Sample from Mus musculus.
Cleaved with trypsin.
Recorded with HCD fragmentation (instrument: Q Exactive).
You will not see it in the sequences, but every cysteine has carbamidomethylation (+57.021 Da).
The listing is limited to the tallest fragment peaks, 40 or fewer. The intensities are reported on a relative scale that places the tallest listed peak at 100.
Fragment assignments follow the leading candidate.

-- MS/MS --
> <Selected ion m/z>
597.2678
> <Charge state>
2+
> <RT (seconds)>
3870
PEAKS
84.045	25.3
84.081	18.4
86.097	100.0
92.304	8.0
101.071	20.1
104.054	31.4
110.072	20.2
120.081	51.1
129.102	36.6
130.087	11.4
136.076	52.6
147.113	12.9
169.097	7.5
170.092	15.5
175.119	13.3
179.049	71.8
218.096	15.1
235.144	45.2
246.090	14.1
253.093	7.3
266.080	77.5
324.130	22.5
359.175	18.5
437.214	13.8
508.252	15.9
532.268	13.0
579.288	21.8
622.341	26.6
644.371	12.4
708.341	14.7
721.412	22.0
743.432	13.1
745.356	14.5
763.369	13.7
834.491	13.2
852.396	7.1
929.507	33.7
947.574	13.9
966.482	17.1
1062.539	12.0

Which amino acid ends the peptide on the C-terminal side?
Cysteine (C)

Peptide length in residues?
It has 11 residues.

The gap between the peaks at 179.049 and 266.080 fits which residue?
The step is 87.031; serine (S) has residue mass 87.032 and matches it.

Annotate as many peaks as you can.
179.049 y1 | 266.080 y2 | 253.093 b2 | 324.130 b3 | 437.214 b4 | 508.252 b5 | 579.288 b6 | 852.396 y8-H2O | 763.369 b8-H2O | 86.097 imm(L/I) | 110.072 imm(H) | 120.081 imm(F)

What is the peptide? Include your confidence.
1) DHAIAATTFSC (prob. 99%)

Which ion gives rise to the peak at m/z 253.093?
The identity of the m/z 253.093 peak is b2: the first 2 residues (DH), charge 1+.

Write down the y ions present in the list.
y1 and y2.

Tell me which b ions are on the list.
b2, b3, b4, b5 and b6.

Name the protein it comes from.
Myeloid-associated differentiation marker (Myadm, O35682), residues 129 to 139.